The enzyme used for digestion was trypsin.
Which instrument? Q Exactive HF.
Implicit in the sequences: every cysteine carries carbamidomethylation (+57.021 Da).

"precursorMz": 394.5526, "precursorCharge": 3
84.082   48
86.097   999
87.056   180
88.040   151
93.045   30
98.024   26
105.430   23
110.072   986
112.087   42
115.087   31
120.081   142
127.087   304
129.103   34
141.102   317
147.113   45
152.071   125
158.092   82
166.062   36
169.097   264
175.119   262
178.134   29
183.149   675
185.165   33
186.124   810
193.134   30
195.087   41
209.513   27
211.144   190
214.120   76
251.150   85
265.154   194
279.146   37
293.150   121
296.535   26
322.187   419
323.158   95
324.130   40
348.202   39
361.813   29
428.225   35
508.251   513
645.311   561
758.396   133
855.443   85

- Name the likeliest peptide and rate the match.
  NVLPIHGEFR 99%

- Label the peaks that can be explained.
  86.097 [immonium L/I], 87.056 [a1], 110.072 [immonium H], 112.087 [immonium R-NH3], 120.081 [immonium F], 158.092 [y1-NH3], 175.119 [y1], 183.149 [LP-CO internal], 186.124 [a2], 195.087 [HG internal], 211.144 [LP internal], 214.120 [b2], 251.150 [IH internal], 322.187 [y2], 323.158 [y5^2+], 324.130 [HGE internal], 348.202 [PIH internal], 428.225 [y7^2+], 508.251 [y4], 645.311 [y5], 758.396 [y6], 855.443 [y7]

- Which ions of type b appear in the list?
  b2.

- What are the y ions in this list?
  y1, y2, y4, y5, y6 and y7.